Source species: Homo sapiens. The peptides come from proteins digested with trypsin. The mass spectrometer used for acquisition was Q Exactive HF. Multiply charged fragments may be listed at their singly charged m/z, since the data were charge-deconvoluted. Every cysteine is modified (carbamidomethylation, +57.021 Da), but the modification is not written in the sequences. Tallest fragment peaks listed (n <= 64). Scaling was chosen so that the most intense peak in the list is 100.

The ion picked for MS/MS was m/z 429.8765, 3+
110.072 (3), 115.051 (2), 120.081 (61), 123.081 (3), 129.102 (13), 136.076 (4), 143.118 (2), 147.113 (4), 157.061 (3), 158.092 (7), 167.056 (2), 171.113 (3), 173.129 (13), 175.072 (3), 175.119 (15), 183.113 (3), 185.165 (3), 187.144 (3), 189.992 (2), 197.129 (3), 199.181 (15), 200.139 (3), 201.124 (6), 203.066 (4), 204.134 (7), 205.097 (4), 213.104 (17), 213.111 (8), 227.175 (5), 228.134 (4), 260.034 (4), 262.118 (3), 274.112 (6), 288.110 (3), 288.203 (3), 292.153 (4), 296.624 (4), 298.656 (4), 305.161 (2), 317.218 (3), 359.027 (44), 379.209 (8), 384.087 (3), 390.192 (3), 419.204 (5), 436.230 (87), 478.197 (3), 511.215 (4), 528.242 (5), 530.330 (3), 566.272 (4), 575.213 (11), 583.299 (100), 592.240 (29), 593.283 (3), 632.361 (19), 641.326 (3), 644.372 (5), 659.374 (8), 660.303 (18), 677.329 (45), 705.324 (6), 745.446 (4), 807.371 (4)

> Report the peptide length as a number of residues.
The peptide is 11 residues long.

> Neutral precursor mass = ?
The calculation (m/z − 1.00728) × 3 returns 1286.608 Da.

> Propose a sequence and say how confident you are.
SDKM(ox)NIFGGFR - high

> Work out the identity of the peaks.
115.051: int. GG, 120.081: imm F, 158.092: y1-NH3, 175.072: a2, 175.119: y1, 200.139: int. NI-CO, 203.066: b2, 205.097: int. FG, 228.134: int. NI, 262.118: int. FGG, 288.110: b5-NH3^2+, 292.153: y5^2+, 296.624: b5^2+, 305.161: y2-NH3, 379.209: y3, 419.204: y4-NH3, 436.230: y4, 478.197: b4, 528.242: b5-CH4SO, 566.272: y5-NH3, 575.213: b5-NH3, 583.299: y5, 592.240: b5, 641.326: b6-CH4SO, 677.329: a6, 705.324: b6

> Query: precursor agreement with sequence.
Theoretical m/z = 429.8765, thus error = -0.1 ppm.

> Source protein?
Mitochondrial adenyl nucleotide antiporter SLC25A24 (SLC25A24, Q6NUK1), residues 229 to 239.